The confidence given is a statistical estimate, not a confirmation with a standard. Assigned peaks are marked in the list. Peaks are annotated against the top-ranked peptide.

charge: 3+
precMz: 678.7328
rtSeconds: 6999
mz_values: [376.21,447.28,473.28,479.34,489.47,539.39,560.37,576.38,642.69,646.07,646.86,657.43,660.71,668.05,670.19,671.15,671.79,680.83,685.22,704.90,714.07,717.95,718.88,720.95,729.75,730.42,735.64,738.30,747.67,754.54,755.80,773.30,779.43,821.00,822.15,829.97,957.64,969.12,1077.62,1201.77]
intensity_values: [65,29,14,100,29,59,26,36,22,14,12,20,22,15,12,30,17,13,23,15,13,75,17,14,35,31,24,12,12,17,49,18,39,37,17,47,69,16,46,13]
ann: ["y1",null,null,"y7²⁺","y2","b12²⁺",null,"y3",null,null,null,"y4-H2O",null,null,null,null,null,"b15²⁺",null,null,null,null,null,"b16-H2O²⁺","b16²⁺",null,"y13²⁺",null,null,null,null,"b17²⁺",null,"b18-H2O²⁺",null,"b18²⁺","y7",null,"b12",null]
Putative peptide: HSVLGAAVSVGVPQGVSLK(tmt)
Estimated confidence: fairly high, 90%
Alternatives: none close
PTMs: a TMT 6/10/11-plex tag on K19
Elemental formula: C88[13C]4H157N24[15N]O26
Precursor mass error: -3.5 ppm
Intensity explained: 52%
Bond coverage: 6 of 18
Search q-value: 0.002
Residues the ladder does not order: H1-A6, A7-V12, P13-G15

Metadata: Organism of origin: Homo sapiens. Digestion enzyme: trypsin. Fragmentation: CID; instrument: Orbitrap Fusion. MS2 resolution: low (0.5 m/z tolerance).